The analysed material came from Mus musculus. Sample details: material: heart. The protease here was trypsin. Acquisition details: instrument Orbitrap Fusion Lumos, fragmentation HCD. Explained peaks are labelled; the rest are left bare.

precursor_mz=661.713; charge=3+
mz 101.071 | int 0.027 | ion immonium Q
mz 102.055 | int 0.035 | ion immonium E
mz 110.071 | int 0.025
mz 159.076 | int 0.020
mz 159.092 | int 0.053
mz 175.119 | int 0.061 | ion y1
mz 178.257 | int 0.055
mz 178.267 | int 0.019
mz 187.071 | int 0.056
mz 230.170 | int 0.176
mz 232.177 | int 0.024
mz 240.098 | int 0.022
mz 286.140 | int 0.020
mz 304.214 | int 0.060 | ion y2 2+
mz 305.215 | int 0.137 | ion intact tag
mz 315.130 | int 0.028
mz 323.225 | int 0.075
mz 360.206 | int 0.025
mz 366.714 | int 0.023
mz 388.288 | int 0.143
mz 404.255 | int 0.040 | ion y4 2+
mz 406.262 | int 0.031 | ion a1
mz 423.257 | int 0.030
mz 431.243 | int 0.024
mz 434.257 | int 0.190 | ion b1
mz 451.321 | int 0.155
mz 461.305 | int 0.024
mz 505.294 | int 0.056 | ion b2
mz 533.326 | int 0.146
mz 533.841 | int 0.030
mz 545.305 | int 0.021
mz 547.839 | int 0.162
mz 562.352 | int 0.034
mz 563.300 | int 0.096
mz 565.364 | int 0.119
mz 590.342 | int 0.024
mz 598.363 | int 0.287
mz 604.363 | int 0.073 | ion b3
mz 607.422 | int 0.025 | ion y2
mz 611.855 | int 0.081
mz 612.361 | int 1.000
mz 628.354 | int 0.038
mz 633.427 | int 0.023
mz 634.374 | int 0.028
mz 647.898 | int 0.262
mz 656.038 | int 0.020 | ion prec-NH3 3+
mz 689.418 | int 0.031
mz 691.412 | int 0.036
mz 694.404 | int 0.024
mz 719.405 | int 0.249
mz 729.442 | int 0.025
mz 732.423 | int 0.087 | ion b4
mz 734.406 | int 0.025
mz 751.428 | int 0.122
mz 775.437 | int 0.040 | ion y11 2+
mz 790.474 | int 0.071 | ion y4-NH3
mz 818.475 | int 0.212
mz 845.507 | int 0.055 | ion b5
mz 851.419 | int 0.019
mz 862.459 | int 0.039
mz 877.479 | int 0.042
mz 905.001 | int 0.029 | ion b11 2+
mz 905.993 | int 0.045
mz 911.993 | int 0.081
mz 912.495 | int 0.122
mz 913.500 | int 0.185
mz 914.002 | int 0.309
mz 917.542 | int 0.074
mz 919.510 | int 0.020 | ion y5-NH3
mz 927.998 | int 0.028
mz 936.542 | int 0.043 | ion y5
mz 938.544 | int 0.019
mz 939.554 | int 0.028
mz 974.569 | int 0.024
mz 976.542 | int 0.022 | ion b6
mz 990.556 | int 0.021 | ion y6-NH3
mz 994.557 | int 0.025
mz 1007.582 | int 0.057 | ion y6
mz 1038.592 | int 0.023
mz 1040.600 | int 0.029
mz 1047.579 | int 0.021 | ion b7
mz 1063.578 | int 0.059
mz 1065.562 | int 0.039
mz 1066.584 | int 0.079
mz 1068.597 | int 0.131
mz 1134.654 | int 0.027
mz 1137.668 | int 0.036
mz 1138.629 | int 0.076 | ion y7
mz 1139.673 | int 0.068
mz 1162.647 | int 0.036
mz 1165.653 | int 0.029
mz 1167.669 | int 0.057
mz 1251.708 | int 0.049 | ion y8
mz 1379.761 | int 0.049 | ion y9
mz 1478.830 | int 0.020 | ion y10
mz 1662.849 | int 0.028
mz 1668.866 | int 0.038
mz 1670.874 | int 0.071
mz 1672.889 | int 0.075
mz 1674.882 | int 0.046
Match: [TMTpro]-EAVQLMAEAEK[TMTpro]R (very strong)
Molecular formula: C73[13C]14H149N19[15N]4O26S | Cleavages seen: 10 of 11 | Source protein: Beta-soluble NSF attachment protein (Napb, P28663) | Location: 9-20 | Order not fixed by the main ion series: A9-E10
Likely interfering peptide: [TMTpro]-EVWVVGEQGENK[TMTpro] (3+), giving 451.32 y1, 533.33 b2, 565.36 y2, 694.40 y3, 719.41 b3, 751.43 y4, 818.48 b4, 917.54 b5, 974.57 b6